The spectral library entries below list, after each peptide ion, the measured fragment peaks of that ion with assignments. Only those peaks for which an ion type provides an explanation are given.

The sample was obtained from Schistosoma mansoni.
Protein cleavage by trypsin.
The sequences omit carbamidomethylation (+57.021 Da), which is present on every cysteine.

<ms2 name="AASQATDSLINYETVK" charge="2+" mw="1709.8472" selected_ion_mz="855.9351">
<peak_mz>129.1025 130.0862 136.0756 143.0815 147.1124 216.0980 217.0825 287.1351 340.1622 347.2296 429.2123 476.2715 639.3344 753.3751 866.4644 1066.5768 1181.5992 1264.6375 1282.6519 1353.6885</peak_mz>
<intensity>0.38 0.20 0.22 0.31 0.28 0.54 0.10 0.26 0.10 0.20 0.10 0.11 0.13 0.61 0.40 0.48 0.47 0.12 1.00 0.75</intensity>
<annotation>"y1-H2O" "y1-NH3" "imm. Y" "b2" "y1" "int(SQ)" "int(TD)" "int(ASQ)" "b4-H2O" "y3" "b5" "y4" "y5" "y6" "y7" "y9" "y10" "y11-H2O" "y11" "y12"</annotation>
</ms2>
Match probability: 99%